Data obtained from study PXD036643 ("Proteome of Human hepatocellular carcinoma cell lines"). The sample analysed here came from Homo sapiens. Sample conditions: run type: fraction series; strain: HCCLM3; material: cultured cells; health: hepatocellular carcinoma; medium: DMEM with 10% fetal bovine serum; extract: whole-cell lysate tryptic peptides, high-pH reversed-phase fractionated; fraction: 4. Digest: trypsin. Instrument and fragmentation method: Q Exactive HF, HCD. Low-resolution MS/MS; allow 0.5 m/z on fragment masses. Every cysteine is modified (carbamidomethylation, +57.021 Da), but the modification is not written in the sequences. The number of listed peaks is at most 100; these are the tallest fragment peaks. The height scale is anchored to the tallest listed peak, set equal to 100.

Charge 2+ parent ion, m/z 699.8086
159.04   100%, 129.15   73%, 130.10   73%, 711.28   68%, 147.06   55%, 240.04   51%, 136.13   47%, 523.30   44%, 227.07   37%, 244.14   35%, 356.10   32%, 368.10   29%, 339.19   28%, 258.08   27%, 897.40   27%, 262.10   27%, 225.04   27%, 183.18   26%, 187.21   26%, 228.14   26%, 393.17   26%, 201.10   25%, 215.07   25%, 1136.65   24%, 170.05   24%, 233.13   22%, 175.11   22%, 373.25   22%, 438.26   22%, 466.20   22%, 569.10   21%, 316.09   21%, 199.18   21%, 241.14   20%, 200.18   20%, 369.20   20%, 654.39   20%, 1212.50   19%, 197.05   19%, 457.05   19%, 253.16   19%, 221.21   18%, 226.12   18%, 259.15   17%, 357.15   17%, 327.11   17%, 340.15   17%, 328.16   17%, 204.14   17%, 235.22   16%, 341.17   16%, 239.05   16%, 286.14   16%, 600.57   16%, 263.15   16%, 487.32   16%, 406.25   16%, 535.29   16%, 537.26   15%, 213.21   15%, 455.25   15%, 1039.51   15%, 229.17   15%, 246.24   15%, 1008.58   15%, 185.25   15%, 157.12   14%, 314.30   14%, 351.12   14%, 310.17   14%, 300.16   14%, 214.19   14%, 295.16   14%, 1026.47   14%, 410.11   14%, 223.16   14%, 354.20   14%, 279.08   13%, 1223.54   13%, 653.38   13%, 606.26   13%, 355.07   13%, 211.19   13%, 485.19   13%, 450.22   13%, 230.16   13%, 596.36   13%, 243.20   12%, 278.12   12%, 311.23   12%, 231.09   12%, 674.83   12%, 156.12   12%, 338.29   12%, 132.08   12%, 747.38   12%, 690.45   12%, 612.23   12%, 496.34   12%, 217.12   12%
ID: WGEEWGMGGYVK (near certain)
Monoisotopic mass: 1397.6074 Da
Precursor mass error: -3.4 ppm
Intensity explained: 23%
Source protein: Procathepsin L (CTSL, P07711)
Protein's organism: Homo sapiens
Cleavage: one end was not made by the enzyme
Order not fixed by the main ion series: G9-Y10
Matched peaks: {"y1-18": 129.15, "y7": 711.28, "y1": 147.06, "imm(Y)": 136.13, "y5": 523.30, "b2": 244.14, "y7^2": 356.10, "y8": 897.40, "b3": 373.25, "y4": 466.20, "y6": 654.39, "y11": 1212.50, "y2": 246.24, "y9": 1026.47}